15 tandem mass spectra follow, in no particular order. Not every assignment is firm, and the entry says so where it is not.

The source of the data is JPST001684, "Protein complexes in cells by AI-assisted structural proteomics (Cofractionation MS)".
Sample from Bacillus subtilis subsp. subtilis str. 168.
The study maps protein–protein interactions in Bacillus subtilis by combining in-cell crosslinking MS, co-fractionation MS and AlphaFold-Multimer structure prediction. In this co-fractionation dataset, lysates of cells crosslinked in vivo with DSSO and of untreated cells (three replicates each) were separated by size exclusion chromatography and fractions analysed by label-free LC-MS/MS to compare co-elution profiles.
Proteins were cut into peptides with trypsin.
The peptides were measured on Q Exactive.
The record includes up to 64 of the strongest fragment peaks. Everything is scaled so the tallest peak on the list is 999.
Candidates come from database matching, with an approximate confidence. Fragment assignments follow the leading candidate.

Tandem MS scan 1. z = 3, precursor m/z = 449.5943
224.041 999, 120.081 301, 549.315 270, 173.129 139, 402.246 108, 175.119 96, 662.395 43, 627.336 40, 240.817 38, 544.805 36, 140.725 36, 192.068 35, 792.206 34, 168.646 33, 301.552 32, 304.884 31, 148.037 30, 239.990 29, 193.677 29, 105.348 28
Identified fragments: 120.081 is imm(F); 175.119 is y1+; 549.315 is y4+
Putative IDs:
* VFVARQPIFNR: unlikely

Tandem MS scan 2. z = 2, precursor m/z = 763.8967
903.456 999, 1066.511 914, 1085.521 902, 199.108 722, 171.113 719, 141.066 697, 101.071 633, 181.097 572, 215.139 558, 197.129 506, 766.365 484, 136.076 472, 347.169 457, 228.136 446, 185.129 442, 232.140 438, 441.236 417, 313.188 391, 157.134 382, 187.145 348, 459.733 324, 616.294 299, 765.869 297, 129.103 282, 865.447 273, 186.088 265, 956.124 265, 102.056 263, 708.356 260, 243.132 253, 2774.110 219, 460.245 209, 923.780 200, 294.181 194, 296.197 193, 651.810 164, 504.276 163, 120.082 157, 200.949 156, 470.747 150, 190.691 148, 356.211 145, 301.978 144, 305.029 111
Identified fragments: 101.071 is imm(Q); 102.056 is imm(E); 120.082 is imm(F); 136.076 is imm(Y); 187.145 is a2+; 197.129 is b2-H2O+; 215.139 is b2+; 296.197 is b3-H2O+; 504.276 is y4+; 766.365 is y6+; 865.447 is y7+; 1085.521 is y9+
Putative IDs:
* ITVQGYVFDVETR: probable
Calculated monoisotopic mass: 1525.7777 Da
Protein's organism: Bacillus subtilis
Stretches of unproven order: I1-T2, V3-Q4, G5-Y6, F8-D9, V10-R13

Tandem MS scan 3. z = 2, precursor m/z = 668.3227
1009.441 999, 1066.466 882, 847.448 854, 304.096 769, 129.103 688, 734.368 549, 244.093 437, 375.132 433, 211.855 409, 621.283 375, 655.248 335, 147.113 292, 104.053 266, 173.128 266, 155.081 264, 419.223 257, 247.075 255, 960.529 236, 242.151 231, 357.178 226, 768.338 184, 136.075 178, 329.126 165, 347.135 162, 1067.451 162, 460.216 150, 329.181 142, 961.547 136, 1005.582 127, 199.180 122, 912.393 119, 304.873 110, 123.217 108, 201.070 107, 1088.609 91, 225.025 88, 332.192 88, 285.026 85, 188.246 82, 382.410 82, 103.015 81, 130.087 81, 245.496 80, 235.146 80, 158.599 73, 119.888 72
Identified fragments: none
Putative IDs: unassigned

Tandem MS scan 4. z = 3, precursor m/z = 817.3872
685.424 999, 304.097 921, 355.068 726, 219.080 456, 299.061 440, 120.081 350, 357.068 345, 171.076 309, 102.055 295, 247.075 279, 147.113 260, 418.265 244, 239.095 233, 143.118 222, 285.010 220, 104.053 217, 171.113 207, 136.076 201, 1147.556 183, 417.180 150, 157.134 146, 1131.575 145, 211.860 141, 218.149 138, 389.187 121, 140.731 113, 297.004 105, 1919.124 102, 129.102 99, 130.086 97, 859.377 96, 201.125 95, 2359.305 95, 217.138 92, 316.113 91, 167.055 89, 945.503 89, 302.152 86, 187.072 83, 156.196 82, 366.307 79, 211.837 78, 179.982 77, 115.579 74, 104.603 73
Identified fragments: 102.055 is imm(E); 104.053 is imm(M); 129.102 is y1-H2O+; 130.086 is y1-NH3+; 143.118 is int GI-CO; 147.113 is y1+; 171.113 is int GI; 187.072 is int GE; 201.125 is y2-NH3+; 218.149 is y2+; 219.080 is a2+; 247.075 is b2+; 302.152 is int MGI; 304.097 is b3+; 316.113 is int GEE; 389.187 is a4+; 417.180 is b4+; 418.265 is y4+; 685.424 is y7+; 859.377 is b8+; 945.503 is y9+; 1131.575 is y11+
Putative IDs:
* DMGIALEEAELM(+15.99)GEEMPGLSLAK: probable
Calculated monoisotopic mass: 2449.1427 Da
Protein's organism: Bacillus subtilis
Stretches of unproven order: D1-M2, A5-E8, A9-M12, G13-E14, E15-M16, P17-L19, S20-L21

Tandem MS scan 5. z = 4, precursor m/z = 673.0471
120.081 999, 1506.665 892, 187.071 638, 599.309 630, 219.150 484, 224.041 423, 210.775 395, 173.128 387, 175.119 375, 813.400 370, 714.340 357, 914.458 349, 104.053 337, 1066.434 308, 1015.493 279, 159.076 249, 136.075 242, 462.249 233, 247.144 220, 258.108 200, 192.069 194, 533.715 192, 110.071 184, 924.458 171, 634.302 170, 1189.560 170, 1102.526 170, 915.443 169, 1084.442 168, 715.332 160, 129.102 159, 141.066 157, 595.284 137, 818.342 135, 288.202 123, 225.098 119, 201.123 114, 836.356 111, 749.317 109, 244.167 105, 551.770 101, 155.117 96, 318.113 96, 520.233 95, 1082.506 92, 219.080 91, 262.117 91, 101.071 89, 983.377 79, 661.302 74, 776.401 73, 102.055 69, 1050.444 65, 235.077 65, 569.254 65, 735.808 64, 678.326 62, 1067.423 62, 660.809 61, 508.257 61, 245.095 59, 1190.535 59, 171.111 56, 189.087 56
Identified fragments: 102.055 is imm(E); 104.053 is imm(M); 110.071 is imm(H); 120.081 is imm(F); 136.075 is imm(Y); 159.076 is int GE-CO; 173.128 is int TV-CO; 175.119 is y1+; 187.071 is int GE; 189.087 is int ST; 201.123 is int TV; 219.080 is int MS; 219.150 is a2+; 225.098 is int SH; 247.144 is b2+; 288.202 is y2+; 318.113 is int GEM; 462.249 is y3+; 508.257 is y8++; 533.715 is b9-H2O++; 551.770 is y9++; 595.284 is y10++; 599.309 is y4+; 634.302 is b5+; 660.809 is y11++; 714.340 is y5+; 749.317 is b6+; 813.400 is y6+; 818.342 is b7-H2O+; 836.356 is b7+; 914.458 is y7+; 983.377 is b8+; 1015.493 is y8+; 1066.434 is b9-H2O+; 1084.442 is b9+; 1102.526 is y9+; 1189.560 is y10+; 1506.665 is y13+
Putative IDs:
* VFSHYDSM[+15.9949]TVGEMSSTTVDHC[+71.0371]IR: probable
Protein's organism: Bacillus subtilis

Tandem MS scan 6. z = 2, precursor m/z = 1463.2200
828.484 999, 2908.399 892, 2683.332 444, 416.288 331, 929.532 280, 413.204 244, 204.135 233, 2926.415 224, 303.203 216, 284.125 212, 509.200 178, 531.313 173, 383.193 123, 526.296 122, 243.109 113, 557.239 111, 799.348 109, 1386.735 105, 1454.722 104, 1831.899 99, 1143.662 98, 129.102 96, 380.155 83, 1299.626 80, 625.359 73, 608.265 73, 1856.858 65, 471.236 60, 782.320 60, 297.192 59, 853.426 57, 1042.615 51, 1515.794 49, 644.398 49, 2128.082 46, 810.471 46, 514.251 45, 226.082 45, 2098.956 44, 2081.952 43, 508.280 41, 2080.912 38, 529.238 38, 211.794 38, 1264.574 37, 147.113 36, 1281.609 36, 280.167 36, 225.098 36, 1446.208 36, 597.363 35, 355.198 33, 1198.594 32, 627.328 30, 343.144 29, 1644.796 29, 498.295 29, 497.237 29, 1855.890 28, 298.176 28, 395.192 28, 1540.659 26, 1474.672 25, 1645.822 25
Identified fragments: 129.102 is y1-H2O+; 147.113 is y1+; 204.135 is y2+; 225.098 is b2-H2O+; 226.082 is b2-NH3+; 243.109 is b2+; 280.167 is int PSL-H2O; 284.125 is int PGE; 297.192 is int PAK; 298.176 is int PSL; 303.203 is y3+; 343.144 is int C[+71.0371]PA; 380.155 is b4-NH3+; 383.193 is int PGEV; 413.204 is int PSLD; 416.288 is y4+; 471.236 is int C[+71.0371]PAK; 509.200 is b5-NH3+; 531.313 is y5+; 557.239 is int PGEVC[+71.0371]; 608.265 is b6-NH3+; 625.359 is int PSLDLV; 644.398 is y6+; 782.320 is b7-NH3+; 799.348 is b7+; 810.471 is y8-H2O+; 828.484 is y8+; 929.532 is y9+; 1042.615 is y10+; 1143.662 is y11+; 1264.574 is b11-NH3+; 1281.609 is b11+; 1515.794 is y15+; 2683.332 is y25+
Putative IDs:
* QNPGEVC[+71.0371]PAKWEEGGETLTPSLDLVGK: probable
Protein's organism: Bacillus subtilis

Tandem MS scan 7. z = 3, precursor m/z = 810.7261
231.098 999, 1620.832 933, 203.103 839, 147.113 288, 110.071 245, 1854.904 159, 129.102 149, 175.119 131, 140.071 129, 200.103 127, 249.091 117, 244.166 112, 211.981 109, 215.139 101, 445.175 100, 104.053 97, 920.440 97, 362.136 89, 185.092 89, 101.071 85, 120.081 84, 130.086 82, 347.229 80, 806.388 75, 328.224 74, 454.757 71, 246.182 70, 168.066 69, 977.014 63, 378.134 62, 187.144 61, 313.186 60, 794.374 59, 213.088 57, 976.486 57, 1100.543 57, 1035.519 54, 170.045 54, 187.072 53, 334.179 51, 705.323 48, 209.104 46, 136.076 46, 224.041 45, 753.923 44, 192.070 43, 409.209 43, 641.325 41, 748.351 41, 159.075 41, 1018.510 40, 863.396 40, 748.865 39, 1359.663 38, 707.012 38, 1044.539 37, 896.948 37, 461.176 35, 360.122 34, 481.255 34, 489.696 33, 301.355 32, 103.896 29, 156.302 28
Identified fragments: 101.071 is imm(Q); 104.053 is imm(M); 110.071 is imm(H); 129.102 is y1-H2O+; 130.086 is y1-NH3+; 147.113 is y1+; 187.144 is int TL-CO; 200.103 is int AQ; 203.103 is a2+; 209.104 is int HA; 213.088 is b2-H2O+; 215.139 is int TL; 231.098 is b2+; 246.182 is y2+; 328.224 is int TLL; 347.229 is y3+; 362.136 is b3+; 445.175 is b4-H2O+; 1044.539 is y9+; 1100.543 is y19++; 1854.904 is y16+
Putative IDs:
* TEMTLLM(+15.99)VHAQDHLMNAMTVK: possible
* TEM(+15.99)TLLMVHAQDHLMNAMTVK: unlikely
Same sequence; the site is what is uncertain.
Protein's organism: Bacillus subtilis

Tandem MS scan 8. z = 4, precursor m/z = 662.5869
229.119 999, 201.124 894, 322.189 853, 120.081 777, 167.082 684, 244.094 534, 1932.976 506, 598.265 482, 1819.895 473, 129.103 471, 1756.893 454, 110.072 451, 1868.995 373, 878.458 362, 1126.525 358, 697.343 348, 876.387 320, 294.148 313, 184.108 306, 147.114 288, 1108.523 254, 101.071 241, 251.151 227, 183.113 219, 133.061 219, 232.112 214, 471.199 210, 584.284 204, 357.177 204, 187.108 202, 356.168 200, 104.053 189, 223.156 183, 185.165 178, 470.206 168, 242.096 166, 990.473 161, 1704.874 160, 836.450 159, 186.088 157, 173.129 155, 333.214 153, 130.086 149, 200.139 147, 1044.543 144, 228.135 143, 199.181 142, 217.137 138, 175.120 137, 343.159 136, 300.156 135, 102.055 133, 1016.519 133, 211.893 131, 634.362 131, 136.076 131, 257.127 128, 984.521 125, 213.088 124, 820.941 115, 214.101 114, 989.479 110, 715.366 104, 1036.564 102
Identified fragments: 101.071 is a1+; 104.053 is imm(M); 110.072 is imm(H); 120.081 is imm(F); 129.103 is y1-H2O+; 130.086 is y1-NH3+; 147.114 is y1+; 232.112 is a2+; 242.096 is b2-H2O+; 294.148 is y2+; 300.156 is int LDA; 343.159 is int DQV; 356.168 is b3-NH3+; 357.177 is int LDQ; 470.206 is b4-H2O+; 471.199 is b4-NH3+; 598.265 is b5-H2O+; 634.362 is y5+; 697.343 is b6-H2O+; 878.458 is y7-H2O+; 1016.519 is y17++; 1108.523 is y9+; 1704.874 is y14+; 1819.895 is y15+; 1868.995 is y16-CH4SO+; 1932.976 is y16+
Putative IDs:
* QMLDQVLDAFHIKPDFDLNIM(+15.99)K: probable
Calculated monoisotopic mass: 2646.3186 Da
Protein's organism: Bacillus subtilis
Stretches of unproven order: Q1-Q5, A9-K13, P14-D17, L18-I20

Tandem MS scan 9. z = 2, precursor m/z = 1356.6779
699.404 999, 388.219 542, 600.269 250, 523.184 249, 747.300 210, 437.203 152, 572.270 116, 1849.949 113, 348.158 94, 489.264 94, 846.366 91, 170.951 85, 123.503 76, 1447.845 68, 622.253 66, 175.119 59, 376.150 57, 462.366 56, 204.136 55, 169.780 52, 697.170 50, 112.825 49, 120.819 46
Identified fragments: 204.136 is y2+; 376.150 is int PDY; 388.219 is y4+; 437.203 is b4-NH3+; 489.264 is y5+; 523.184 is int PDYM(+15.99); 600.269 is b5-NH3+; 622.253 is int PDYM(+15.99)V; 699.404 is y7+; 747.300 is b6-NH3+; 846.366 is b7-NH3+; 1849.949 is y17+
Putative IDs:
* QLPDYM(+15.99)VPAYFTEVTEIPLTPSGK: possible

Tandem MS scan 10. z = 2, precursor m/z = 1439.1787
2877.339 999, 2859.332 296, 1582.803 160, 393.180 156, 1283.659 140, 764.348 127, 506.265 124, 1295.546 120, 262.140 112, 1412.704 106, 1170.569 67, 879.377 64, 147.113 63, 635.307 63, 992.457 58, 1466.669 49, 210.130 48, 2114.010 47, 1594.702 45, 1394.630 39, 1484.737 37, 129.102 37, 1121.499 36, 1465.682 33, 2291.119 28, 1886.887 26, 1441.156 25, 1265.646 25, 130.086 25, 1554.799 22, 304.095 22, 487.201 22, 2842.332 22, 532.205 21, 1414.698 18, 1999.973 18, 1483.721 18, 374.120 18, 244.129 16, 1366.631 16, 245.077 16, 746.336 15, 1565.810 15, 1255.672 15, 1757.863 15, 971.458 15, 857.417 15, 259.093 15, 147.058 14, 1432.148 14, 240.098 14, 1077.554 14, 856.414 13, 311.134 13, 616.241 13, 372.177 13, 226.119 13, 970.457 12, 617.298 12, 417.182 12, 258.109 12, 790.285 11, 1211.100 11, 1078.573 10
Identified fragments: 129.102 is y1-H2O+; 130.086 is y1-NH3+; 147.113 is y1+; 240.098 is b2-H2O+; 244.129 is y2-H2O+; 245.077 is int DE; 258.109 is b2+; 259.093 is int EE; 262.140 is y2+; 304.095 is int C[+71.0371]E; 311.134 is b3-H2O+; 372.177 is int EEL; 374.120 is int DEE; 393.180 is y3+; 417.182 is int C[+71.0371]EL; 487.201 is int ELDE; 506.265 is y4+; 532.205 is int C[+71.0371]ELD; 617.298 is y5-H2O+; 635.307 is y5+; 746.336 is y6-H2O+; 764.348 is y6+; 856.414 is b7+; 857.417 is b7+ isotope; 879.377 is y7+; 970.457 is b8+; 971.458 is b8+ isotope; 992.457 is y8+; 1121.499 is y9+; 1170.569 is b10+; 1255.672 is a11+; 1265.646 is b11-H2O+; 1283.659 is b11+; 1295.546 is y10+; 1394.630 is y11+; 1412.704 is b12+; 1483.721 is b13+; 1582.803 is b14+; 1594.702 is y13+; 2114.010 is b18+; 2291.119 is y19+; 2877.339 is p+
Putative IDs:
* EQAEELRNSLIEAVC[+71.0371]ELDEELMDK: probable
Protein's organism: Bacillus subtilis

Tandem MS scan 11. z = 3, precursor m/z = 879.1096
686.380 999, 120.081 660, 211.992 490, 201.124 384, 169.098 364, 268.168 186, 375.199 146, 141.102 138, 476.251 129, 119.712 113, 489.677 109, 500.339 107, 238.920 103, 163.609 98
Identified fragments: 120.081 is imm(F); 141.102 is int PA-CO; 169.098 is int PA; 201.124 is a2+; 268.168 is int VPA; 375.199 is y4+; 476.251 is y5+; 686.380 is y7+
Putative IDs:
* DLPAYMVPAVFIQM(+15.99)DELPLTGNGK: possible
* DLPAYM(+15.99)VPAVFIQMDELPLTGNGK: unlikely
Same sequence; the site is what is uncertain.

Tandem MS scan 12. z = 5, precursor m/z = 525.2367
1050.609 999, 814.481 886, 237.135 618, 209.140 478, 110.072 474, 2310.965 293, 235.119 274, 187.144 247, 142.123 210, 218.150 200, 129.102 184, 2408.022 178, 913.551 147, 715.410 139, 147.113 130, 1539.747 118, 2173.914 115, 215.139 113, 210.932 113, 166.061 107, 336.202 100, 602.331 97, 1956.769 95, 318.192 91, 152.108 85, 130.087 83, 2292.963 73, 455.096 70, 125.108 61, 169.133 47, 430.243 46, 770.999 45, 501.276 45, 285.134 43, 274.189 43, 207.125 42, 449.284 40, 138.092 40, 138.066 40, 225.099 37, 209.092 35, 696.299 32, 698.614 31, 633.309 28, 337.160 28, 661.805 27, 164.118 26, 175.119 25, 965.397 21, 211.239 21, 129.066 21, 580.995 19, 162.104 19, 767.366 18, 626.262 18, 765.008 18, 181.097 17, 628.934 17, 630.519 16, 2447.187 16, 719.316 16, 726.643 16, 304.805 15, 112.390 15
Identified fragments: 110.072 is imm(H); 129.102 is y1-H2O+; 130.087 is y1-NH3+; 147.113 is y1+; 187.144 is a2+; 215.139 is b2+; 218.150 is y2+; 696.299 is y18+++; 770.999 is y20+++; 1539.747 is y13+; 2173.914 is y19+; 2292.963 is y20-H2O+; 2310.965 is y20+; 2408.022 is y21+
Putative IDs:
* LTPHSSDDDDSSYRGREEVEEAK: probable
Calculated monoisotopic mass: 2621.1477 Da
Protein's organism: Bacillus subtilis
Stretches of unproven order: L1-T2, S6-D10, S11-E21

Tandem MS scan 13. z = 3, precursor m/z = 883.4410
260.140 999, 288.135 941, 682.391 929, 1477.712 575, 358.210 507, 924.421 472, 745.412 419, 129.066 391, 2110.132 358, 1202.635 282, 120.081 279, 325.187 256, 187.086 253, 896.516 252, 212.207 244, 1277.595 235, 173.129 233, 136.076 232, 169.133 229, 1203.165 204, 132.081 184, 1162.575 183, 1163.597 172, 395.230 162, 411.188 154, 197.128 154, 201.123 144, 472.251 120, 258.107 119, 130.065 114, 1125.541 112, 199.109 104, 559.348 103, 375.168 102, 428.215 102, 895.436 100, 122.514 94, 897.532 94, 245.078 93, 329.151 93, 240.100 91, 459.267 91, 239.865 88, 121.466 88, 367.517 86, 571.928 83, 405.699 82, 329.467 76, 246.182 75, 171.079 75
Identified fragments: 136.076 is imm(Y); 325.187 is int PLN; 329.151 is b3+; 358.210 is y3+; 411.188 is b4-NH3+; 428.215 is b4+; 472.251 is y4+; 682.391 is y6+; 896.516 is y8+
Putative IDs:
* QAEVINYYDEESPTITIPLNPNK: probable
Calculated monoisotopic mass: 2647.3017 Da
Protein's organism: Bacillus subtilis
Stretches of unproven order: Q1-E3, I5-I15, T16-I17, P18-L19, P21-K23

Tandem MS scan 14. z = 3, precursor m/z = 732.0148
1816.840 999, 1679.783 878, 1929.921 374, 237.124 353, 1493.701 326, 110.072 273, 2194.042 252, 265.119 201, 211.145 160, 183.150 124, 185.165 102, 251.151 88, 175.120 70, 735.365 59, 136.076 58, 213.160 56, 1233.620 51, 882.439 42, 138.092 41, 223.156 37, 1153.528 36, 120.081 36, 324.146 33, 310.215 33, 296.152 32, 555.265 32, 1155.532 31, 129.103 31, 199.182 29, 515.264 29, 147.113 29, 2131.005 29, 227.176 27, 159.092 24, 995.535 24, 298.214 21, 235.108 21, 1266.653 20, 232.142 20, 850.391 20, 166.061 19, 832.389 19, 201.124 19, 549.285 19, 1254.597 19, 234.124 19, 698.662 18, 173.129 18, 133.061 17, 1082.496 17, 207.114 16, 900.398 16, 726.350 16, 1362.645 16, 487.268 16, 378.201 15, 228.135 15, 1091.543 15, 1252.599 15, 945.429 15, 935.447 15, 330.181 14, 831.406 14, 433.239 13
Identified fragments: 110.072 is imm(H); 136.076 is imm(Y); 159.092 is imm(W); 173.129 is int IS-CO; 175.120 is y1+; 201.124 is int IS; 223.156 is int LH-CO; 228.135 is int NI; 237.124 is a2+; 251.151 is int LH; 265.119 is b2+; 296.152 is int HW-CO; 324.146 is int HW; 378.201 is b3+; 487.268 is a4+; 515.264 is b4+; 549.285 is y4+; 726.350 is p-NH3+++; 735.365 is y5+; 832.389 is b6+; 850.391 is y6+; 1233.620 is y9+; 1493.701 is y11+; 1679.783 is y12+; 1816.840 is y13+; 1929.921 is y14+; 2194.042 is p+
Putative IDs:
* TYLHWMENIRDWC[+71.0371]ISR: probable
Protein's organism: Bacillus subtilis

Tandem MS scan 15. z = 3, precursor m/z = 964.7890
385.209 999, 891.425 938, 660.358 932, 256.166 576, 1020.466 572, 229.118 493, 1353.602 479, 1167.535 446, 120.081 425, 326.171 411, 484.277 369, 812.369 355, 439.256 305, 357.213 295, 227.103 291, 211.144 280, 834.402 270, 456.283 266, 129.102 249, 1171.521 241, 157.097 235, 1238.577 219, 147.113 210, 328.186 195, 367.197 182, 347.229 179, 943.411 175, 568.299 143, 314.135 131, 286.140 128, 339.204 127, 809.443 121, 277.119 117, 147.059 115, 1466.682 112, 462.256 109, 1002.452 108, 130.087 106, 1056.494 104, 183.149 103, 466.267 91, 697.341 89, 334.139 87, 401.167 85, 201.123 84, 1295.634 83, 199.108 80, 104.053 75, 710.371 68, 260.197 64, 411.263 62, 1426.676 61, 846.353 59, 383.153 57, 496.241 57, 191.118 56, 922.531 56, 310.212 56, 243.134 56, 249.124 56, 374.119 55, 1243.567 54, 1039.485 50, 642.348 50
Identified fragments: 104.053 is imm(M); 120.081 is imm(F); 129.102 is a2+; 130.087 is y1-NH3+; 147.113 is y1+; 157.097 is b2+; 199.108 is int PT; 201.123 is int SI; 227.103 is int PE; 229.118 is int VE; 243.134 is int LE; 249.124 is int FE-CO; 256.166 is b3+; 260.197 is y2+; 277.119 is int FE; 314.135 is int PTD; 326.171 is int EVP; 328.186 is int VVE; 334.139 is int DAF; 347.229 is y3+; 357.213 is a4+; 367.197 is b4-H2O+; 374.119 is int EED; 385.209 is b4+; 401.167 is int PTDS; 439.256 is int PEVL; 456.283 is a5+; 462.256 is y4+; 466.267 is b5-H2O+; 484.277 is b5+; 568.299 is int PEVLE; 642.348 is y6-H2O+; 660.358 is y6+; 697.341 is int PEVLEE; 710.371 is b7+; 809.443 is b8+; 834.402 is y7+; 891.425 is y8+; 922.531 is b9+; 1002.452 is y9-H2O+; 1020.466 is y9+; 1167.535 is y10+; 1238.577 is y11+; 1295.634 is b12+; 1353.602 is y12+; 1426.676 is b13+; 1466.682 is y13+
Putative IDs:
* GVVEVPEVLEEDMIDAFEGC[+71.0371]PTDSIK: probable
Protein's organism: Bacillus subtilis